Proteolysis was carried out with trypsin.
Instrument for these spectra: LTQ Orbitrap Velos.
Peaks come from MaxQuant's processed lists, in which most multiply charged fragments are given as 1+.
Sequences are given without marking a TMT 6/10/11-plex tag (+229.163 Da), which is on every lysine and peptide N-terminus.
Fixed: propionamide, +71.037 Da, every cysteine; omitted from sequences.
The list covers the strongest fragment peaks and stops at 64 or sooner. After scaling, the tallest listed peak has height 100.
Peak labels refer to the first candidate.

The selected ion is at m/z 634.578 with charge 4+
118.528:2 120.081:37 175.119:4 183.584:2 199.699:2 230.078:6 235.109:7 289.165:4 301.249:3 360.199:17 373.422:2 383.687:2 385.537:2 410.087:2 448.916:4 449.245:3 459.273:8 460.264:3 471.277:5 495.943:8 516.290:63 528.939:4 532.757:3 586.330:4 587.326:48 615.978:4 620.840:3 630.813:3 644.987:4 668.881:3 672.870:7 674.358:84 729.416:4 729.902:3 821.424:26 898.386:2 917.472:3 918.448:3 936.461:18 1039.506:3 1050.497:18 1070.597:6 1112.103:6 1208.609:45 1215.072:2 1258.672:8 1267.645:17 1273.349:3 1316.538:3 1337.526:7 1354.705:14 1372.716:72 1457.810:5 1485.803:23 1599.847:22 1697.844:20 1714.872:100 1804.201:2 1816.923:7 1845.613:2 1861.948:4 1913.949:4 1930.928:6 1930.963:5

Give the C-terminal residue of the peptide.
Arginine [R].

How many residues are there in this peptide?
21 amino acid residues.

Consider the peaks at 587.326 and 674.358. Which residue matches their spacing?
Measured gap 87.032 versus residue mass 87.032: a match to serine (S).

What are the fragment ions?
y1 (175.12), y2 (289.17), y3 (360.20), y4 (459.27), y5 (516.29), y6 (587.33), y7 (674.36), y8 (821.42), y9 (936.46), y10 (1050.50), b6++ (471.28), b7 (1070.60), b8++ (586.33), b9 (1258.67), b10 (1372.72), b11 (1485.80), b11+++ (495.94), b12 (1599.85), b13 (1714.87), b14 (1861.95), y9-H2O (918.45), b9-H2O++ (620.84), b10-H2O (1354.71), b13-NH3 (1697.84), b15-H2O (1930.96), a11 (1457.81), int. ND (230.08), int. FS (235.11), imm. F (120.08)

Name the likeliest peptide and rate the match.
* RLTGFHETSNINDFSAGVANR	confident

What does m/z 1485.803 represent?
m/z 1485.803 is labelled b11, which refers to the first 11 residues (RLTGFHETSNI), charge 1+.

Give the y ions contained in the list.
y1, y2, y3, y4, y5, y6, y7, y8, y9 and y10.

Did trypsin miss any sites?
Yes; the enzyme missed 1, after R1.

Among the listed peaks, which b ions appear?
b6, b7, b8, b9, b10, b11, b12, b13 and b14.